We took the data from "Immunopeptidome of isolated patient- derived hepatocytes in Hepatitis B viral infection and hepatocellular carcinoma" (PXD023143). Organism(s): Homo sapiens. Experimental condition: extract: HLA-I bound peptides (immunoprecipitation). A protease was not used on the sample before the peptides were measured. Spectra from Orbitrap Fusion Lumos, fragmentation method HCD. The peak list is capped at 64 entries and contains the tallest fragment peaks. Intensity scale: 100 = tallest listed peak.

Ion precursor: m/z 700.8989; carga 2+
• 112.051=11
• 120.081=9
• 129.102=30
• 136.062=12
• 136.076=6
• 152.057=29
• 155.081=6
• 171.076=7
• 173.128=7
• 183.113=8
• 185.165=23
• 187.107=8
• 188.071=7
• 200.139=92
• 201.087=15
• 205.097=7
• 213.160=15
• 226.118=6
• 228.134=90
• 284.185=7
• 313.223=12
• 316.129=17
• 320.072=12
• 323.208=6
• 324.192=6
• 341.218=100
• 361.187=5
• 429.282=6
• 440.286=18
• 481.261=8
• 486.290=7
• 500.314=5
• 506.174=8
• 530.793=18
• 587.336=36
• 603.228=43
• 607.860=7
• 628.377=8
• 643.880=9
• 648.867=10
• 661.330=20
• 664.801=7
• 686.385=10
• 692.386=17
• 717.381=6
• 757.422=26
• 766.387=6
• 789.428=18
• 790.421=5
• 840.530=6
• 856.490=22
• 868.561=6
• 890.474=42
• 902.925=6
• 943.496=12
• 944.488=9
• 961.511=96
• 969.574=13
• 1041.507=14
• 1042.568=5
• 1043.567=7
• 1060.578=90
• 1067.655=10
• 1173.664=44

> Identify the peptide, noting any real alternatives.
NLLVATKKAQEW, 99%

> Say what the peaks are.
185.165 is int. LV-CO; 200.139 is a2; 205.097 is y1; 213.160 is int. LV; 228.134 is b2; 313.223 is a3; 316.129 is y2-H2O; 323.208 is b3-H2O; 324.192 is b3-NH3; 341.218 is b3; 429.282 is int. ATKK; 440.286 is b4; 481.261 is y8++; 530.793 is y9++; 587.336 is y10++; 643.880 is y11++; 661.330 is y5; 692.386 is precursor-NH3++; 789.428 is y6; 868.561 is b8; 890.474 is y7; 943.496 is y8-H2O; 944.488 is y8-NH3; 961.511 is y8; 1042.568 is y9-H2O; 1060.578 is y9; 1067.655 is b10; 1173.664 is y10

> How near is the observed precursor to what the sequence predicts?
The theoretical value, m/z 700.8985, yields a relative error of +0.6 ppm.

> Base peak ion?
m/z: 341.218 | Ion: b3 | Description: the first 3 residues (NLL), charge 1+

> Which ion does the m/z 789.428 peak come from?
The peak at m/z 789.428 belongs to y6, i.e. the last 6 residues (KKAQEW), charge 1+.

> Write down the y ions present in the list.
y1, y5, y6, y7, y8, y9, y10 and y11.